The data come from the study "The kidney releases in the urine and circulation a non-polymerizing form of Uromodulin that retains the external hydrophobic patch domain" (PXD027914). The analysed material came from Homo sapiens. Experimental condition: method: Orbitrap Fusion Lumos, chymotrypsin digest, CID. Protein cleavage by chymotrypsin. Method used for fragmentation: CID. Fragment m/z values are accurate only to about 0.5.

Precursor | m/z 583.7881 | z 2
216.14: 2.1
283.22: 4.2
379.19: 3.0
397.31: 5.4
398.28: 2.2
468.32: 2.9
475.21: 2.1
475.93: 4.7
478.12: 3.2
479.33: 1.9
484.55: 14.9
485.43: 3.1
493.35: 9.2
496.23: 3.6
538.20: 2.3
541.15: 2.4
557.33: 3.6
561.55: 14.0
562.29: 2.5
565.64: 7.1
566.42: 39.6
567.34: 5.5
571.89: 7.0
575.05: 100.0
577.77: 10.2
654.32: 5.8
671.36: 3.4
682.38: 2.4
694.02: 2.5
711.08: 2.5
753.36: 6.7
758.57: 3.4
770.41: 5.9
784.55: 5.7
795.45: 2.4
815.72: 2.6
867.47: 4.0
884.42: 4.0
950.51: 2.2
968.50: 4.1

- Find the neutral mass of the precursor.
  From (m/z − 1.00728) × 2 we get 1165.562 Da.

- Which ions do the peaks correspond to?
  {"575.05": "precursor-H2O^2+", "484.55": "b9-H2O^2+", "493.35": "b9^2+", "753.36": "b7-NH3", "770.41": "b7", "654.32": "b6-NH3", "397.31": "y3", "283.22": "y2", "968.50": "b9-NH3", "867.47": "b8-NH3", "884.42": "b8", "496.23": "y4", "671.36": "b6", "379.19": "y3-H2O", "468.32": "b4-NH3", "795.45": "y7", "682.38": "y6", "216.14": "a2"}

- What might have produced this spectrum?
  QDKLGEVNTY, probability 0.99